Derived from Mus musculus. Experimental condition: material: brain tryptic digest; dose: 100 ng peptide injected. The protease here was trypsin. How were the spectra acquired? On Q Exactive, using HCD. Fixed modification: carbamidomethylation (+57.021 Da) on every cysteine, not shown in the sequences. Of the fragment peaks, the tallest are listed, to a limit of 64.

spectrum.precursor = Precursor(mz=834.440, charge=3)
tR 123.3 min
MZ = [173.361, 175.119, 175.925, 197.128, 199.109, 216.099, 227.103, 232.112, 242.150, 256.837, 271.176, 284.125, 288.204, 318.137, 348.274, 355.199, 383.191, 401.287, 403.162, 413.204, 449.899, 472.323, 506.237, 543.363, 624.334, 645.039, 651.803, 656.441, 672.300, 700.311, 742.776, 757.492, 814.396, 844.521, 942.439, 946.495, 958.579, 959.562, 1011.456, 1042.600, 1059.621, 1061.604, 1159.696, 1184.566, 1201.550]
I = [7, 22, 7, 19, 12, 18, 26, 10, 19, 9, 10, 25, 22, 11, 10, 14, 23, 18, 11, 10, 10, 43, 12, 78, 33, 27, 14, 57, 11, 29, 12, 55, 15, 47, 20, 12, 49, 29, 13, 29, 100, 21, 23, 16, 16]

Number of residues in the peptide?
Length: 24 residues.

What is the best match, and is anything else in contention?
GALPEGVTSELECVTNSTLAAIIR
How sure: confident

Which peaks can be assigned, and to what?
175.119,y1
199.109,internal-PE-CO
216.099,internal-TN
227.103,internal-PE
242.150,b3
271.176,y2-NH3
284.125,internal-PEG
288.204,y2
383.191,internal-PEGV
401.287,y3
403.162,internal-LEC
472.323,y4
543.363,y5
624.334,b7
656.441,y6
757.492,y7
844.521,y8
958.579,y9
1042.600,y10-NH3
1059.621,y10

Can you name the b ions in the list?
b3 and b7.

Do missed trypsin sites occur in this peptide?
Count: 0.